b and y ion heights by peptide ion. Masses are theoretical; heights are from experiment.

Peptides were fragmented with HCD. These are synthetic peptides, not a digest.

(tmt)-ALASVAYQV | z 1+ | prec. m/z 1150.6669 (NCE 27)
246.145 300 y2; 301.207 1000 b1; 409.208 300 y3; 414.291 2000 b2; 485.328 3201 b3; 572.361 3799 b4;
671.429 7500 b5; 742.466 10000 b6; 905.529 7202 b7; 1033.588 5801 b8

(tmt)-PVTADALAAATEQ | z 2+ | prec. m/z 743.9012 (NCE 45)
147.076 2700 y1; 276.119 100 y2; 327.223 100 b1; 426.291 2000 b2; 527.339 1700 b3; 598.376 1000 b4;
713.403 9702 b5; 784.440 10000 b6; 897.524 2400 b7; 968.561 900 b8; 1039.599 200 b9

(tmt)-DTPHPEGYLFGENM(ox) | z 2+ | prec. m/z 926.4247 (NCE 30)
166.053 1300 y1; 280.096 3899 y2; 345.197 1899 b1; 409.139 300 y3; 446.245 2400 b2; 466.160 1100 y4;
482.240 3401 b7^2; 543.298 300 b3; 563.772 8701 b8^2; 613.229 1300 y5; 620.314 6201 b9^2; 680.357 10000 b4;
693.848 2300 b10^2; 722.359 1400 b11^2; 726.313 400 y6; 777.409 200 b5; 786.880 2200 b12^2; 843.902 1600 b13^2;
906.452 1100 b6; 946.398 100 y8; 963.473 600 b7; 1126.537 1200 b8; 1172.493 600 y10; 1239.621 1200 b9;
1386.689 600 b10; 1443.711 200 b11; 1572.753 300 b12

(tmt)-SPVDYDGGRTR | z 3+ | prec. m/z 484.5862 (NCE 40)
175.119 800 y1; 245.148 100 y4^2; 273.659 10000 y5^2; 276.167 600 y2; 317.202 3501 b1; 331.172 400 y6^2;
412.704 3799 y7^2; 414.255 200 b2; 470.218 200 y8^2; 513.323 900 b3; 519.752 200 y9^2; 546.311 800 y5;
568.278 1200 y10^2; 588.796 100 b9^2; 628.350 3601 b4; 639.320 100 b10^2; 661.338 200 y6; 791.414 100 b5;
906.441 500 b6; 939.428 100 y8

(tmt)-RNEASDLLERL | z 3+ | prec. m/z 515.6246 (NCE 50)
132.102 200 y1; 193.639 1000 b1^2; 250.661 800 b2^2; 288.203 1200 y2; 315.182 1600 b3^2; 350.701 400 b4^2;
386.271 400 b1; 394.217 600 b5^2; 417.246 1899 y3; 451.730 10000 b6^2; 500.314 100 b2; 508.272 600 b7^2;
530.330 2700 y4; 629.357 300 b3; 643.414 700 y5; 758.441 200 y6; 787.426 100 b5; 845.473 200 y7;
902.453 1100 b6; 1015.537 100 b7

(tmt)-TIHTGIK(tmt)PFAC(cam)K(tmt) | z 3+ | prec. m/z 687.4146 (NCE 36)
331.218 3601 b1; 370.219 500 b5^2; 376.276 4700 y1; 426.236 600 y5^2; 444.302 3601 b2; 536.306 1899 y2;
581.361 1899 b3; 604.865 2000 y6^2; 605.390 5000 b7^2; 607.344 2000 y3; 661.407 800 y7^2; 682.409 2000 b4;
689.918 1801 y8^2; 727.450 1100 b9^2; 739.430 1300 b5; 740.442 2900 y9^2; 754.412 800 y4; 762.969 600 b10^2;
808.971 3201 y10^2; 842.984 500 b11^2; 851.465 10000 y5; 865.513 1200 y11^2; 1208.723 700 y6; 1209.772 700 b7;
1378.828 400 y8

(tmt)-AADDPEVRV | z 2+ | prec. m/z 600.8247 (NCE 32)
274.187 700 y2; 301.207 600 b1; 372.244 300 b2; 373.256 3899 y3; 487.271 1801 b3; 542.285 600 b8^2;
599.351 9102 y5; 602.298 10000 b4; 714.378 500 y6; 828.394 1000 b6; 829.405 400 y7; 900.442 100 y8;
927.462 100 b7

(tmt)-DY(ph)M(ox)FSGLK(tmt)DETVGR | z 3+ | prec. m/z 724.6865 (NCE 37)
175.119 8101 y1; 232.140 3999 y2; 331.209 2100 y3; 345.197 7202 b1; 432.257 5000 y4; 517.296 1801 y7^2;
561.299 10000 y5; 573.838 1000 y8^2; 588.227 2400 b2; 602.348 4199 y9^2; 645.864 1899 y10^2; 676.326 2000 y6;
735.262 1100 b3; 806.380 1100 b9^2; 870.901 400 b10^2; 999.470 800 b13^2; 1290.721 300 y10

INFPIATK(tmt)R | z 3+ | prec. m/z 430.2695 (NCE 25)
175.119 600 y1; 228.134 3000 b2; 317.216 100 y3^2; 352.734 400 y4^2; 375.203 400 b3; 409.276 1300 y5^2;
457.803 10000 y6^2; 531.337 9600 y7^2; 588.359 8599 y8^2; 914.598 200 y6

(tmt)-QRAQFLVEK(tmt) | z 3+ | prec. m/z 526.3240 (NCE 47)
120.081 10000 F immonium; 257.669 2000 b2^2; 293.187 900 b3^2; 357.216 3401 b4^2; 358.229 3000 b1; 359.239 200 y4^2;
376.276 7900 y1; 430.751 3201 b5^2; 487.293 3601 b6^2; 505.318 7900 y2; 514.330 800 b2; 536.827 1000 b7^2;
585.367 2700 b3; 601.348 500 b8^2; 604.387 4800 y3; 610.372 700 y8^2; 713.426 1200 b4; 717.471 1400 y4;
860.494 1200 b5; 973.578 900 b6; 1072.646 200 b7; 1201.689 200 b8

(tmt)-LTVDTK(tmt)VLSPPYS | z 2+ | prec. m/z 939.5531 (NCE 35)
269.113 500 y2; 343.254 2100 b1; 366.166 2200 y3; 444.302 1100 b2; 463.219 10000 y4; 543.370 600 b3;
550.251 400 y5; 558.855 2700 b6^2; 608.389 4199 b7^2; 658.397 2900 b4; 664.931 4500 b8^2; 708.447 6499 b9^2;
756.974 800 b10^2; 759.445 1100 b5; 805.500 300 b11^2; 887.032 500 b12^2; 1116.703 1000 b6; 1215.771 1100 b7;
1220.709 200 y9; 1328.855 800 b8; 1415.887 1000 b9

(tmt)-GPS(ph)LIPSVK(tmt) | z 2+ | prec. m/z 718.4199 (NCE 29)
287.192 1600 b1; 376.276 2000 y1; 475.344 400 y2; 551.243 600 b3; 562.376 200 y3; 575.328 100 y8^2;
659.429 10000 y4; 664.327 300 b4; 772.513 1100 y5; 777.411 3000 b5; 885.597 1400 y6